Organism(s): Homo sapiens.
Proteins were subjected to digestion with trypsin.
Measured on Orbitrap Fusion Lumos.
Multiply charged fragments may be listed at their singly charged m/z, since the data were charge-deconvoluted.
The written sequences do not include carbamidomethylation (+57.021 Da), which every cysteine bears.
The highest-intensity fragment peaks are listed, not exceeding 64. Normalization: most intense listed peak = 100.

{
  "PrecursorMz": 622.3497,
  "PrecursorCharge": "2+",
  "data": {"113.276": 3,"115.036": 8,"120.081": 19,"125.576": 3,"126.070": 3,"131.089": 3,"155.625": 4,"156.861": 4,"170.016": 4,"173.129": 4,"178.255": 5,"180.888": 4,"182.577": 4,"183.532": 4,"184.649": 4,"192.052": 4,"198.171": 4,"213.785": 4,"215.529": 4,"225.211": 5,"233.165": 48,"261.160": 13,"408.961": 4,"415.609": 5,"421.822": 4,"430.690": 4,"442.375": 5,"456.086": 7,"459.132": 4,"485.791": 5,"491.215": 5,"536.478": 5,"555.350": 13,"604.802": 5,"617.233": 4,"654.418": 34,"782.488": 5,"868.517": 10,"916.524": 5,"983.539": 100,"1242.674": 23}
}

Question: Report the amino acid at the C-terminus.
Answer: R (arginine).

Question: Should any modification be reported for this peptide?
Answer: The answer is yes: a heavy SILAC label on R11.

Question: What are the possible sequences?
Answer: FIDDVVSAVLR(+10)
Match probability: 99%

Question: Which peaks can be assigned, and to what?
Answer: imm F at 120.081 | a2 at 233.165 | b2 at 261.160 | b4 at 491.215 | y5 at 555.350 | y6 at 654.418 | y8 at 868.517 | y9 at 983.539

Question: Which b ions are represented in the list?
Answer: b2 and b4.

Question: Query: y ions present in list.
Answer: y5, y6, y8 and y9.

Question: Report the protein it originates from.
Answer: Prenylcysteine oxidase 1-like (PCYOX1L, Q8NBM8), residues 204 to 214.

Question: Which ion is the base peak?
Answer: For m/z 983.539, the assignment is y9: the last 9 residues (DDVVSAVLR), charge 1+.